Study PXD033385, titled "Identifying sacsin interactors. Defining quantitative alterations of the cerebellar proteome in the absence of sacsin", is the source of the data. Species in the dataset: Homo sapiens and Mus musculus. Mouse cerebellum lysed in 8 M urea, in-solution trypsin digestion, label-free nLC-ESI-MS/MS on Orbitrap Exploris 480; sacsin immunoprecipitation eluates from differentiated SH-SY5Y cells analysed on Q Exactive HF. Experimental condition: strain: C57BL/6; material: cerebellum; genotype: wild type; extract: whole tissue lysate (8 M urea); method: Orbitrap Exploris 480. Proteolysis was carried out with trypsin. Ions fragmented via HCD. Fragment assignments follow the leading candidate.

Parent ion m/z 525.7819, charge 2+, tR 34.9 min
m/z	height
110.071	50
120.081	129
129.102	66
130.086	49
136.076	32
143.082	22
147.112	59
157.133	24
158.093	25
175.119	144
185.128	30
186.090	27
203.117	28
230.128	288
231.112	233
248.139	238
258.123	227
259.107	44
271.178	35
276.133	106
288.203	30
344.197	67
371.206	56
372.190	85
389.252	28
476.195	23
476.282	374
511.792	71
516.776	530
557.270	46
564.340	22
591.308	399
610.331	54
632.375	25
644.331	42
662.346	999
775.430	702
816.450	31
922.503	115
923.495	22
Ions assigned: 175.119 y1 | 288.203 y2 | 389.252 y3 | 476.282 y4 | 591.308 y5 | 662.346 y6 | 775.430 y7 | 922.503 y8 | 276.133 b2 | 158.093 y1-NH3 | 271.178 y2-NH3 | 230.128 y4-NH3++ | 644.331 y6-H2O | 258.123 b2-H2O | 259.107 b2-NH3 | 371.206 b3-H2O | 372.190 b3-NH3 | 557.270 b5-H2O | 248.139 a2 | 516.776 p-H2O++ | 157.133 int IA-CO | 185.128 int IA | 120.081 immonium F
Rank 1: QFIADSTLR
Est. probability: 0.99
Alternative assignments: none
Mods: none; Elemental formula: C46H75N13O15; Cleavages seen: 8 of 8; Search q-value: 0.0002; Protein: Protein bassoon (Bsn, O88737); Location: 2836-2844; Order not shown by the fragments: none